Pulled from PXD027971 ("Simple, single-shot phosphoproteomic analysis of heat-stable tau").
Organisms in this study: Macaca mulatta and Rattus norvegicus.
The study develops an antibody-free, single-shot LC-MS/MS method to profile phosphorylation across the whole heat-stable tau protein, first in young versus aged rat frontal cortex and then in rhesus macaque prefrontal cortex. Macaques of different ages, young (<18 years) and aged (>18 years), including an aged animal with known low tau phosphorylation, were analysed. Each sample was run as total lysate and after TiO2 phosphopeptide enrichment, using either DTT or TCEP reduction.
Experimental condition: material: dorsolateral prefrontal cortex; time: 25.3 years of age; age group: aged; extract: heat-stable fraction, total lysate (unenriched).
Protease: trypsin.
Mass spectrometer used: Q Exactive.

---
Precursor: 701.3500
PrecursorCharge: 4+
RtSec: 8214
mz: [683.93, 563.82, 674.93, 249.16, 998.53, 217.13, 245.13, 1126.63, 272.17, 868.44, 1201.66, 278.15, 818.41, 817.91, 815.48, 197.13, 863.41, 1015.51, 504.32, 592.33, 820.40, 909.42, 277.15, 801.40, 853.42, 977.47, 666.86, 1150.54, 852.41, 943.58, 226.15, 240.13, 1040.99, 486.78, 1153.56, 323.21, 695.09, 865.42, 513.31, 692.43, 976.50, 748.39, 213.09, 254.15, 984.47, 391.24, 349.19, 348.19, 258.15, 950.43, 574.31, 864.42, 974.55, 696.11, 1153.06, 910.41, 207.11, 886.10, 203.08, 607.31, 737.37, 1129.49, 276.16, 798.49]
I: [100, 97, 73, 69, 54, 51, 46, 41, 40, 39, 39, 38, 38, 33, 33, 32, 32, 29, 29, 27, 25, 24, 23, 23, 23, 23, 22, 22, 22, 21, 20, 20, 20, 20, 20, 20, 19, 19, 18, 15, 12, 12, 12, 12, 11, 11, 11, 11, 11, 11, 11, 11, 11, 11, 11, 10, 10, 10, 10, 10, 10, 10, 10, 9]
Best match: FPVGPPKNDDTPNRQYLDEDLLMK 0.99
Modified residues: none
Molecular formula: C124H192N32O40S
Monoisotopic mass: 2801.3694 Da
Mass error: +0.5 ppm
Matched intensity: 31%
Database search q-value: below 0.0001
Explained peaks: 278.15 is y2; 391.24 is y3; 504.32 is y4; 748.39 is y6; 863.41 is y7; 976.50 is y8; 817.91 is y13^2; 868.44 is y14^2; 1153.06 is y19^2; 801.40 is y20^3; 820.40 is y21^3; 853.42 is y22^3; 245.13 is b2; 886.10 is b23^3; 1150.54 is b11-H2O; 217.13 is a2; 254.15 is int PVG; 323.21 is int PPK; 818.41 is y13^2+i; 1153.56 is y19^2+i